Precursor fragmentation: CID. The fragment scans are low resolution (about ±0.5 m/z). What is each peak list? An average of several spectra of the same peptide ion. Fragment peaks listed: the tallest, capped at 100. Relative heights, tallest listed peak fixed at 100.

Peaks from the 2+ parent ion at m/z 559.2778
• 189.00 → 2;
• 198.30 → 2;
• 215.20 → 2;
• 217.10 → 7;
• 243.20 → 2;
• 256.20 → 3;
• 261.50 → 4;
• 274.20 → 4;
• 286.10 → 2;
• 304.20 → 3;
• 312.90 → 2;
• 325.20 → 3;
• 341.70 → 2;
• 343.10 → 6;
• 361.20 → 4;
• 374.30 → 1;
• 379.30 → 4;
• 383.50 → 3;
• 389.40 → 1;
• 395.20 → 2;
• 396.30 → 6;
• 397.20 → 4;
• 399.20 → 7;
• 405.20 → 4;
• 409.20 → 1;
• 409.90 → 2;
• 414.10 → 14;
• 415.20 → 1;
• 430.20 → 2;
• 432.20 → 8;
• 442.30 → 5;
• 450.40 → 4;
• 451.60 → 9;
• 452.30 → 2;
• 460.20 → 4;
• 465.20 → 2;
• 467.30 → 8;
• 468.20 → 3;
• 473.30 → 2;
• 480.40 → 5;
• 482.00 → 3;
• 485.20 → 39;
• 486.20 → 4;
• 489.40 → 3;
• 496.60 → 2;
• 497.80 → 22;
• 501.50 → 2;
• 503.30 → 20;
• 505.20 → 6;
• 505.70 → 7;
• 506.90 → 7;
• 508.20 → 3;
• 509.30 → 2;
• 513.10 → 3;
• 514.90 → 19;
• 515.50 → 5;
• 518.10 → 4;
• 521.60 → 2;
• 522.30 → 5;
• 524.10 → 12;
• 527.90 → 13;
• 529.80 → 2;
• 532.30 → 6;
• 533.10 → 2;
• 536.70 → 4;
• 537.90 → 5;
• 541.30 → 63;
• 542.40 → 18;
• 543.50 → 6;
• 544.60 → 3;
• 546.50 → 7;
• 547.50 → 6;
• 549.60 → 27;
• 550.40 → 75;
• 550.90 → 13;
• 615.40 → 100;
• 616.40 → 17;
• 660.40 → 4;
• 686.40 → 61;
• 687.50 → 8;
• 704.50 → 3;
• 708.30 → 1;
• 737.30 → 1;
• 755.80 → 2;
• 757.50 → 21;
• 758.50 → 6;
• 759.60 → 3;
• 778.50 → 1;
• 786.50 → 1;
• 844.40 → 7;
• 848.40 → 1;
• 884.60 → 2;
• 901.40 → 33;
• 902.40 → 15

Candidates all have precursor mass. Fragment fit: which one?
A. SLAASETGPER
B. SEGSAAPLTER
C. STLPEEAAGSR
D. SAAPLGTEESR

B, i.e. SEGSAAPLTER. Ion types: b and y; matched: 5 for A, 16 for B, 5 for C and 3 for D.

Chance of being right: 0.99
Interpreted peaks: 217.10 -> b2, 256.20 -> b3-H2O, 274.20 -> b3, 304.20 -> y2, 343.10 -> b4-H2O, 361.20 -> b4, 405.20 -> y3, 414.10 -> b5-H2O, 415.20 -> b5-H2O M+1, 432.20 -> b5, 451.60 -> y9²⁺, 485.20 -> b6-H2O, 486.20 -> b6-H2O M+1, 503.30 -> b6, 550.40 -> precursor-H2O²⁺, 615.40 -> y5, 616.40 -> y5 M+1, 686.40 -> y6, 687.50 -> y6 M+1, 757.50 -> y7, 758.50 -> y7 M+1, 844.40 -> y8, 901.40 -> y9, 902.40 -> y9 M+1